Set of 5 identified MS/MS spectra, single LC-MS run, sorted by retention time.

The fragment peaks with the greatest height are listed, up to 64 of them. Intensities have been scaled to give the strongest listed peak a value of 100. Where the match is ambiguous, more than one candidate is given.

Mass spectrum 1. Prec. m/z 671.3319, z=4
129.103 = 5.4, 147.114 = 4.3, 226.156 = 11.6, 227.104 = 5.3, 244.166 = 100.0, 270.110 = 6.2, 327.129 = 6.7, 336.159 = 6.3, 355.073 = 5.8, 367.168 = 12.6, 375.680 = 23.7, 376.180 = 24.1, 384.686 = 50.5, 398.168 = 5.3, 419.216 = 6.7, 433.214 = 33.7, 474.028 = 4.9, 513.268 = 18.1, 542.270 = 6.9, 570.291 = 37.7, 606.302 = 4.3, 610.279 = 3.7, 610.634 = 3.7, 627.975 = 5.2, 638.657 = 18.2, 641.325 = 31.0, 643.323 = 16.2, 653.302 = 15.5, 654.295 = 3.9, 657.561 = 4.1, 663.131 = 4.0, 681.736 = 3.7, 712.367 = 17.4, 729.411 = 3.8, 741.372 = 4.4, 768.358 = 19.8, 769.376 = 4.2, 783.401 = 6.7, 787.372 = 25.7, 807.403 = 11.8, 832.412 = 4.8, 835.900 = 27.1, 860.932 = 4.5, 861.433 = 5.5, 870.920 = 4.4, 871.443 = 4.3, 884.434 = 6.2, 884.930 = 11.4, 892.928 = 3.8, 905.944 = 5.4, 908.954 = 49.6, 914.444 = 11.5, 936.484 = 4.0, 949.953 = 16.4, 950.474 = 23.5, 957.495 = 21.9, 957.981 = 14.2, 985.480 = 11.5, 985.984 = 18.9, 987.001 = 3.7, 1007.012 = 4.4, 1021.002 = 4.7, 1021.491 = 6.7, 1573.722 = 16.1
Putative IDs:
1) QRQEEPPPGPQRPDQSAAAAGPGDPK selected as M+1 | 90%
Peaks accounted for: {"y(1)-H2O": 129.103, "y(1)": 147.114, "y(2)-H2O": 226.156, "int. EP": 227.104, "y(2)": 244.166, "int. PGD": 270.110, "int. GPGD": 327.129, "b(5) 2+": 336.159, "b(6)-H2O 2+": 375.680, "b(6)-H2O 2+ iso1": 376.180, "b(6) 2+": 384.686, "y(10)-NH3 2+": 419.216, "b(7) 2+": 433.214, "y(5)": 513.268, "b(4)": 542.270, "y(6)": 570.291, "y(19) 3+": 606.302, "y(20) 3+": 638.657, "y(7)": 641.325, "b(5)-H2O": 653.302, "b(5)-NH3": 654.295, "y(8)": 712.367, "b(6)": 768.358, "y(9)": 783.401, "b(15) 2+": 870.920, "b(16)-NH3 2+": 905.944, "y(19) 2+": 908.954, "b(16) 2+": 914.444, "b(17) 2+": 949.953, "y(20) 2+": 957.495, "b(18) 2+": 985.480, "b(18) 2+ iso1": 985.984, "b(19) 2+": 1021.002}

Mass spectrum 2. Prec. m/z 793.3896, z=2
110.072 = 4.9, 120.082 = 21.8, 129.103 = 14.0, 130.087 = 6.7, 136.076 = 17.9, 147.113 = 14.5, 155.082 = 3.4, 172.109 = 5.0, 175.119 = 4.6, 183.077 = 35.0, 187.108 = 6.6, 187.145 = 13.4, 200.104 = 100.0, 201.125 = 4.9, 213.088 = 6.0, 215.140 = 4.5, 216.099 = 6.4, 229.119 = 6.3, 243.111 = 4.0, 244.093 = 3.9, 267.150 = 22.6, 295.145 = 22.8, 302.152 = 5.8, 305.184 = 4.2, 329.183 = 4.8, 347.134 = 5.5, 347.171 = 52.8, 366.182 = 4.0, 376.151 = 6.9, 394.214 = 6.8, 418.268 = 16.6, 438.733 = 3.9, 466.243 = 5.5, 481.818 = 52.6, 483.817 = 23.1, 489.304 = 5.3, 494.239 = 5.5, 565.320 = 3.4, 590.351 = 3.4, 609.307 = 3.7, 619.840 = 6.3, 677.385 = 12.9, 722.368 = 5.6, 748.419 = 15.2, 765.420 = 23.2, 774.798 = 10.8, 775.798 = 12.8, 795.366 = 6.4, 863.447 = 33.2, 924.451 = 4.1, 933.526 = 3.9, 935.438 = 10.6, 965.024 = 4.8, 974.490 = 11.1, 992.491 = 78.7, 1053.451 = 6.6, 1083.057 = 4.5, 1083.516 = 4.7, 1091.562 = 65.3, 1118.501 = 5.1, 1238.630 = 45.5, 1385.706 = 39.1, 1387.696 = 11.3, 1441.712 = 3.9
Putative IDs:
1) AQFFVEDASTASALK selected as M+1 | 90%
Peaks accounted for: {"imm(F)": 120.082, "y(1)-H2O": 129.103, "y(1)-NH3": 130.087, "y(1)": 147.113, "a(2)": 172.109, "b(2)-NH3": 183.077, "b(2)": 200.104, "int. VE-CO": 201.125, "int. VE": 229.119, "int. FF-CO": 267.150, "int. FF": 295.145, "b(3)": 347.171, "int. FFV": 394.214, "y(4)": 418.268, "a(4)": 466.243, "y(5)": 489.304, "b(4)": 494.239, "y(6)": 590.351, "y(7)": 677.385, "y(8)": 748.419, "y(9)": 863.447, "y(10)-H2O": 974.490, "y(10)": 992.491, "y(11)": 1091.562, "y(12)": 1238.630, "y(13)": 1385.706}

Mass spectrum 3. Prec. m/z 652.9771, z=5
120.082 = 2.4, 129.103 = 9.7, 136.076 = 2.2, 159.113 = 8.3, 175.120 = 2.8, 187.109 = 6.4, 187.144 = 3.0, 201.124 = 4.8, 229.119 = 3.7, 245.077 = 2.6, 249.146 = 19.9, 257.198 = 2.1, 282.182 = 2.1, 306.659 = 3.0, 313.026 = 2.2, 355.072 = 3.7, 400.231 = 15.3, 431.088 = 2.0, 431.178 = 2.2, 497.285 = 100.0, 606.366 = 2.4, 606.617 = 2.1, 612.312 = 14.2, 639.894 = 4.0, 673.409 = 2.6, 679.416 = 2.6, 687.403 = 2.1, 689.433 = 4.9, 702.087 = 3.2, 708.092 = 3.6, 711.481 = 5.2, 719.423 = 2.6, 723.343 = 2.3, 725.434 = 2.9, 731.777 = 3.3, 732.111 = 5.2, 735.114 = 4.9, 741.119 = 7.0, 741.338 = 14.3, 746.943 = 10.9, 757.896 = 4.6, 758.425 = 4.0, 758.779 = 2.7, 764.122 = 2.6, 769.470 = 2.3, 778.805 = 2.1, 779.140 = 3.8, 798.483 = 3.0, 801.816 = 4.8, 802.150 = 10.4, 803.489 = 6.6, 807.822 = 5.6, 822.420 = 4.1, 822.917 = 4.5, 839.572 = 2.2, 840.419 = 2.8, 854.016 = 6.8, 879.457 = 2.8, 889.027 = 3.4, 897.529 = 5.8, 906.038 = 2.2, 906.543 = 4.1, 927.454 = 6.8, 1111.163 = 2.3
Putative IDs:
1) KKIEVIKPGDLGVDLTSKLSVISVEDPPQR | 99%
Peaks accounted for: {"b(2) 2+": 129.103, "int. SV-CO": 159.113, "y(1)": 175.120, "int. SV": 187.109, "int. LS": 201.124, "int. EV": 229.119, "int. ED": 245.077, "y(4) 2+": 249.146, "b(2)": 257.198, "y(5) 2+": 306.659, "y(3)": 400.231, "int. SVED": 431.178, "y(4)": 497.285, "y(5)": 612.312, "b(12) 2+": 639.894, "b(13) 2+": 689.433, "b(20) 3+": 708.092, "b(6)": 711.481, "y(6)-H2O": 723.343, "b(21) 3+": 741.119, "b(14) 2+": 746.943, "b(22) 3+": 778.805, "b(22) 3+ iso1": 779.140, "b(15) 2+": 803.489, "b(23) 3+": 807.822, "y(7)-H2O": 822.420, "b(7)": 839.572, "y(7)": 840.419, "b(16) 2+": 854.016, "b(17) 2+": 897.529, "y(8)": 927.454, "b(21) 2+": 1111.163}

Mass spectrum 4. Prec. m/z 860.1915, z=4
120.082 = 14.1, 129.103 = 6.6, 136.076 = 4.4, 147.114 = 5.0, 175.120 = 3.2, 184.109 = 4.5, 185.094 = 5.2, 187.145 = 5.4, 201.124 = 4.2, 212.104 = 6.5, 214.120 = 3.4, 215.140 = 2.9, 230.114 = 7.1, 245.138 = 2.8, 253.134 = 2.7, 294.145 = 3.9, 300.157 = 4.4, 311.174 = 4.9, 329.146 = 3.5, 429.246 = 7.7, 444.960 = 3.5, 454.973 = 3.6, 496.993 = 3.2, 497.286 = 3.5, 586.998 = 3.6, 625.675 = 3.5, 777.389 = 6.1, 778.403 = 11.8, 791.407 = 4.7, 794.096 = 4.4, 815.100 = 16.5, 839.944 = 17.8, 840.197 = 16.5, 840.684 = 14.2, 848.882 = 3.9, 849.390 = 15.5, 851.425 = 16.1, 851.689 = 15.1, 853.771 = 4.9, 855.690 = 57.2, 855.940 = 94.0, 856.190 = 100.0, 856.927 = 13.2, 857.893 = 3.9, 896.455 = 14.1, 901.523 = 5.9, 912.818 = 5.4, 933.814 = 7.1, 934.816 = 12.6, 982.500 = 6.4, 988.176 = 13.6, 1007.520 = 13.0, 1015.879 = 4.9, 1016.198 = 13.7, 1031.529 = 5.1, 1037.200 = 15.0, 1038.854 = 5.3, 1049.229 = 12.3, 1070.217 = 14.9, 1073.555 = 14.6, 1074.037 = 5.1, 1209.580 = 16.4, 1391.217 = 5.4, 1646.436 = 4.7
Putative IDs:
1) QTVFYLEDYLTVRRGEEIYGTISM(ox)KPNAK | 90%
Peaks accounted for: {"imm(F)": 120.082, "y(1)-H2O": 129.103, "imm(Y)": 136.076, "y(1)": 147.114, "y(2)-NH3": 201.124, "b(2)-H2O": 212.104, "b(2)": 230.114, "b(3)-H2O": 311.174, "y(4)": 429.246, "y(7)": 791.407, "p-H2O 4+": 855.690, "p-NH3 4+": 855.940, "p-NH3 4+ iso1": 856.190, "y(16)-H2O 2+": 896.455, "y(24) 3+": 933.814, "y(25) 3+": 988.176, "y(26) 3+": 1037.200, "y(27) 3+": 1070.217, "y(24)-H2O 2+": 1391.217}

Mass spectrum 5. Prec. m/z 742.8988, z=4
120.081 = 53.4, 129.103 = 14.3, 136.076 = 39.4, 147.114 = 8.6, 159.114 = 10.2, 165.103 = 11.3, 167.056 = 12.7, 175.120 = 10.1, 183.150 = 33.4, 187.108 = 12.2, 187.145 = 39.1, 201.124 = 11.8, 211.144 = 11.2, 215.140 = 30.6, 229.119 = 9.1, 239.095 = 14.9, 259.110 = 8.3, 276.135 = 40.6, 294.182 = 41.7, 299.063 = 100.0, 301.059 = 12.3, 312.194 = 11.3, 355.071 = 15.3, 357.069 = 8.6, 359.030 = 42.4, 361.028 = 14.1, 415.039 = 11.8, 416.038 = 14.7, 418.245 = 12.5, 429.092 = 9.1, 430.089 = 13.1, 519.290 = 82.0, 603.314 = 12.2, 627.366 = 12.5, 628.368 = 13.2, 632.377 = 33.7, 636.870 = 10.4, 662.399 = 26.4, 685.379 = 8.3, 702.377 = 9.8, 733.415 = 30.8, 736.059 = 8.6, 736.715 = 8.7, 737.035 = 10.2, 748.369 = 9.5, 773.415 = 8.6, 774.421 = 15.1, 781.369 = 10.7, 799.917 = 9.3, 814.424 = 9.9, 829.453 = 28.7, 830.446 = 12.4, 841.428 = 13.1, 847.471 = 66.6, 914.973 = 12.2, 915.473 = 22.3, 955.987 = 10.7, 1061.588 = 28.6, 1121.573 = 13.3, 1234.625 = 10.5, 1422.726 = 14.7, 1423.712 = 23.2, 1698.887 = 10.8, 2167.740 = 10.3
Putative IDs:
1) FQSTLVIAEHANDSLAPITLNTITAATR | 90%
Peaks accounted for: {"imm(F)": 120.081, "y(3)-H2O 2+": 165.103, "y(1)": 175.120, "b(2)-NH3": 259.110, "b(2)": 276.135, "int. PIT-H2O": 294.182, "int. PIT": 312.194, "y(4)": 418.245, "y(5)": 519.290, "y(12)-H2O 2+": 627.366, "y(6)": 632.377, "y(7)": 733.415, "b(14)-H2O 2+": 748.369, "y(16) 2+": 829.453, "y(8)-NH3": 830.446, "y(8)": 847.471, "y(10)": 1061.588}

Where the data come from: Sample origin: Homo sapiens. Digestion enzyme: trypsin. These are HCD spectra.